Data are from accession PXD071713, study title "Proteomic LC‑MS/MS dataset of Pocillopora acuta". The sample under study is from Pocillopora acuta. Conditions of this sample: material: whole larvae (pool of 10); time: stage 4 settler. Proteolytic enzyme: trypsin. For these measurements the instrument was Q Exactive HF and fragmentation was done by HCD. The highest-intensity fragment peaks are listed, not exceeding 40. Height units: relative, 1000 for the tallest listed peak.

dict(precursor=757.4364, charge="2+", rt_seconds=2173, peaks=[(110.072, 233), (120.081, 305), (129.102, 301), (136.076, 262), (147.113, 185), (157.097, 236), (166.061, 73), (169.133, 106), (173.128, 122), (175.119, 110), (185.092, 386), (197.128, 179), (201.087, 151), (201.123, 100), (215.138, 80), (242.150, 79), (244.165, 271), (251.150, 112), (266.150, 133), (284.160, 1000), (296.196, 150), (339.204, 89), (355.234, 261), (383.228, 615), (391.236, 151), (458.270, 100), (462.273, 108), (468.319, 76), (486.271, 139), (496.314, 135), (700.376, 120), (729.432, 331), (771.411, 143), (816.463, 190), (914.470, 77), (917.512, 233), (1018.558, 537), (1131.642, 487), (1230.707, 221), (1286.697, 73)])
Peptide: SPVVITTSPGLAFPK
Reliability: high, 99%
PTMs: none; Theoretical neutral mass: 1512.8552 Da; Precursor mass error: +2.0 ppm; Intensity explained: 81%; Bond coverage: 11 of 14; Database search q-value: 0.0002; Precursor neutral mass: 1512.858 Da
Fragment ions: 147.113 is y1, 244.165 is y2, 391.236 is y3, 462.273 is y4, 729.432 is y7, 816.463 is y8, 917.512 is y9, 1018.558 is y10, 1131.642 is y11, 1230.707 is y12, 185.092 is b2, 284.160 is b3, 383.228 is b4, 496.314 is b5, 129.102 is y1-H2O, 266.150 is b3-H2O, 157.097 is a2, 355.234 is a4, 468.319 is a5, 169.133 is internal PV-CO, 197.128 is internal PV, 215.138 is internal IT, 242.150 is internal GLA, 296.196 is internal PVV, 339.204 is internal PGLA, 486.271 is internal PGLAF, 120.081 is imm. F